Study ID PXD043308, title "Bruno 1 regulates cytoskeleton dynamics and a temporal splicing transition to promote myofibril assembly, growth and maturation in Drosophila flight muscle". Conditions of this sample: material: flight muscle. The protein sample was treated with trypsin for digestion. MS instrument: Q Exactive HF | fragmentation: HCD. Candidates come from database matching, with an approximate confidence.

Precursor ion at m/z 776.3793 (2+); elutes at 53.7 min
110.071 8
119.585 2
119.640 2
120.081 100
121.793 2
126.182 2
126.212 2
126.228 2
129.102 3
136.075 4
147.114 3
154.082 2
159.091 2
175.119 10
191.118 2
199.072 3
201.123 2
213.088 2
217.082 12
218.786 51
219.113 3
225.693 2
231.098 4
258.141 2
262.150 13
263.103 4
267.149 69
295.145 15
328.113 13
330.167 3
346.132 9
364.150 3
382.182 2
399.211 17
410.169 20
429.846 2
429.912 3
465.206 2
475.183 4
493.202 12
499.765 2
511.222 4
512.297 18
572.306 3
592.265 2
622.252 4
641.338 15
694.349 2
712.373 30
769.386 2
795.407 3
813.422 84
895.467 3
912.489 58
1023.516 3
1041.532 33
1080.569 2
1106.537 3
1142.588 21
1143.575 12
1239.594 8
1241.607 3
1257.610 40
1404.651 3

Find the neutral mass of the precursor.
Take the m/z, subtract 1.00728, multiply what remains by 2, and you get 1550.744 Da.

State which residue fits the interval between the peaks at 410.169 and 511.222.
The residue mass of threonine (T) is 101.048, which matches the gap of 101.053.

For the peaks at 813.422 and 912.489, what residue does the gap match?
The match is valine (V): gap 99.067, residue mass 99.068.

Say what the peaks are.
y1 +R (175.12), y2 +S (262.15), y3 +H (399.21), y4 +I (512.30), y5 +E (641.34), y6 +A (712.37), y7 +T (813.42), y8 +V (912.49), y9 +E (1041.53), y10 +T (1142.59), y11 +D (1257.61), b2 +FF (295.15), b3 +D (410.17), b4 +T (511.22), y7-H2O (795.41), y8-NH3 (895.47), y9-H2O (1023.52), y11-H2O (1239.59), b4-H2O (493.20), b5-H2O (622.25), a2 (267.15), a3 (382.18), int. DT-H2O (199.07), int. VT (201.12), int. TE-H2O (213.09), int. DT (217.08), int. TE (231.10), int. FD (263.10), int. TEV (330.17), int. FDT (364.15), H immonium (110.07), F immonium (120.08)

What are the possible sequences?
* FFDTEVTAEIHSR	0.99

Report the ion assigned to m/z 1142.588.
m/z 1142.588 is assigned as y10, that is, the last 10 residues (TEVTAEIHSR), charge 1+.

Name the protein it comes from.
Zinc finger protein on ecdysone puffs (Pep, P41073), residues 497 to 509 (other genes whose proteins hold it: 1).

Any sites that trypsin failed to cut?
None.